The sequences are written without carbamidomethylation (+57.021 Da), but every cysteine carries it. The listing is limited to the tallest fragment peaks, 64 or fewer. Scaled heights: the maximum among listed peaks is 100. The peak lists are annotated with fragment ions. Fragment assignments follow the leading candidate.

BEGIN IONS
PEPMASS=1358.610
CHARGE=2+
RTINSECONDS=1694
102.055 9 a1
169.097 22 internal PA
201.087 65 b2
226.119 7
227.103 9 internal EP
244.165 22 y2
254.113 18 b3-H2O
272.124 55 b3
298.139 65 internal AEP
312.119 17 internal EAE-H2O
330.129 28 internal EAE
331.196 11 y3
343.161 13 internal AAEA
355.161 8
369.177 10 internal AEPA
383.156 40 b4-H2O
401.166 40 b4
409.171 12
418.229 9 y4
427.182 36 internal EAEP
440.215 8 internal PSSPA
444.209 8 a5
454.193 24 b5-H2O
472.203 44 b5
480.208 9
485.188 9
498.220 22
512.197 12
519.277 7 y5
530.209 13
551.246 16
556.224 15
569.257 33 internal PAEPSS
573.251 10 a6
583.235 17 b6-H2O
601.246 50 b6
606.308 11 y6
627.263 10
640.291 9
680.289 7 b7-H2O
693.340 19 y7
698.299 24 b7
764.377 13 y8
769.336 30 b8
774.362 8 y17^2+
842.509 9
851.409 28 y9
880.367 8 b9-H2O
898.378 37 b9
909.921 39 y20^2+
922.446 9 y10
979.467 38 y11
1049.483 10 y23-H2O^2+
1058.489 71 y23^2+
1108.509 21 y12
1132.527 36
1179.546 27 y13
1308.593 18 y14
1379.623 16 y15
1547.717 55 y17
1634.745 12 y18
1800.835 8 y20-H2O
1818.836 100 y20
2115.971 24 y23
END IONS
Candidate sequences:
  EAAEAEPAEPSSPAAEAEGASASSTSSPK: 99%
Modifications: none
Molecular formula: C110H174N30O50
Intensity explained: 87%
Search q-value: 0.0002
Precursor neutral mass: 2715.205 Da
Residues the ladder does not order: E1-A2, P10-S11, P13-A14, P28-K29

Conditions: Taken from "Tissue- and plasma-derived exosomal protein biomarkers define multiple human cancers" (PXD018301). Species in the dataset: Homo sapiens and Mus musculus. Experimental condition: strain: 4T1 (breast cancer cell line); material: exosomes from cell culture supernatant; extract: sequential ultracentrifugation, tryptic digest. Digested with trypsin. Fragmentation was done with HCD.